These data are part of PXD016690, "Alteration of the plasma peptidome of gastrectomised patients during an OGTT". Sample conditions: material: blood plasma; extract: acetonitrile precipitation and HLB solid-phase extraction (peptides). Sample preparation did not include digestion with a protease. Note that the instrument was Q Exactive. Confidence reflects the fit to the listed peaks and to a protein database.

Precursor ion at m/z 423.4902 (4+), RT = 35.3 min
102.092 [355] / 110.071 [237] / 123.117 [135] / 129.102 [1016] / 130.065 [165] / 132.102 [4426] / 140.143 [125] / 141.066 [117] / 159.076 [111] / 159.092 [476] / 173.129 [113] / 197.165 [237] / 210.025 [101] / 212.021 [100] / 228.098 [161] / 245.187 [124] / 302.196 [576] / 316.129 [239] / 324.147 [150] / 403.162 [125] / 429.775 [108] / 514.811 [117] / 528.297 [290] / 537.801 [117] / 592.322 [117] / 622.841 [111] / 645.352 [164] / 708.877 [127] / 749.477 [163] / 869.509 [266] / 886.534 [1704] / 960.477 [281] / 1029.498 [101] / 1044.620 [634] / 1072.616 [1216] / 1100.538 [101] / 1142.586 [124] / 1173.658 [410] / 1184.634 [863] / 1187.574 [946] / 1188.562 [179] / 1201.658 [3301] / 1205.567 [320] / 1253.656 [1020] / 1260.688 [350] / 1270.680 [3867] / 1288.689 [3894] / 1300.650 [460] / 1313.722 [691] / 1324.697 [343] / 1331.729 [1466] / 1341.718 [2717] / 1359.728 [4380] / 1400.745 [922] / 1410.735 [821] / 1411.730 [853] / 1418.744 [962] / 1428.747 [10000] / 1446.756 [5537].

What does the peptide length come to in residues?
14 residues long.

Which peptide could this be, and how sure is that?
KITHRIHWESASLL
Reliability: confident

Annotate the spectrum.
110.071 imm(H), 132.102 y1+, 141.066 internal SA-H2O, 159.076 internal SA, 159.092 imm(W), 245.187 y2+, 316.129 internal WE, 324.147 internal HW, 403.162 internal WES, 528.297 b8-NH3++, 592.322 b9-H2O++, 749.477 b6+, 869.509 b7-NH3+, 886.534 b7+, 1044.620 a8+, 1072.616 b8+, 1173.658 a9+, 1184.634 b9-NH3+, 1201.658 b9+, 1260.688 a10+, 1270.680 b10-H2O+, 1288.689 b10+, 1331.729 a11+, 1341.718 b11-H2O+, 1359.728 b11+, 1428.747 b12-H2O+, 1446.756 b12+

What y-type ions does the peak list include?
y1 and y2.

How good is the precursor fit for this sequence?
Using the theoretical m/z of 423.4901, one obtains an error of +0.1 ppm.

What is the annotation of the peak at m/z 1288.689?
You are looking at b10+ at m/z 1288.689, which corresponds to the first 10 residues (KITHRIHWES), charge 1+.